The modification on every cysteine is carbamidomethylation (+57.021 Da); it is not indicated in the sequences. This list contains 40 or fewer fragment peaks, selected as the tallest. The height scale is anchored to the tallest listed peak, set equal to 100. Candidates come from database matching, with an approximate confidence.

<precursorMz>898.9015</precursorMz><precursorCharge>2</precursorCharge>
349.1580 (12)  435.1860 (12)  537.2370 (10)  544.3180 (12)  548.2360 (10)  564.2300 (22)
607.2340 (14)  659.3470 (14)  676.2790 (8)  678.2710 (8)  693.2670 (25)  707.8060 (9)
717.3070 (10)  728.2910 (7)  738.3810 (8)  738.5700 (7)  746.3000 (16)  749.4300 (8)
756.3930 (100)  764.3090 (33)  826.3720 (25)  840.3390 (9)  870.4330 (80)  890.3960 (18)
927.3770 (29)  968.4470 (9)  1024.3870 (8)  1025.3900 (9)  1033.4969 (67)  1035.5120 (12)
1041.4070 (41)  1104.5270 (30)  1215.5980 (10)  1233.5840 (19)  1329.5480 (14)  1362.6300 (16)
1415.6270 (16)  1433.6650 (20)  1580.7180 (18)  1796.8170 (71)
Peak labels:
ion	m/z
y5+	544.3180
y6+	659.3470
y7+	756.3930
y8+	870.4330
y9+	1033.4969
y10+	1104.5270
y11+	1233.5840
y12+	1362.6300
y13+	1433.6650
y14+	1580.7180
b4+	435.1860
b5+	564.2300
b6+	693.2670
b7+	764.3090
b8+	927.3770
b9+	1041.4070
y7-H2O+	738.3810
y11-H2O+	1215.5980
y13-H2O+	1415.6270
b7-H2O+	746.3000
b9-NH3+	1024.3870
parent-NH3++	890.3960
b9-NH3+ isotope	1025.3900
Peptide call: SEFAEEAYNPDGLAQR 0.99
Mods: none
Molecular formula: C77H113N21O29
Calculated mass: 1795.8013 Da
Precursor neutral mass: 1795.788 Da

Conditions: Cleavage enzyme: trypsin. The mass spectrometer was timsTOF Pro.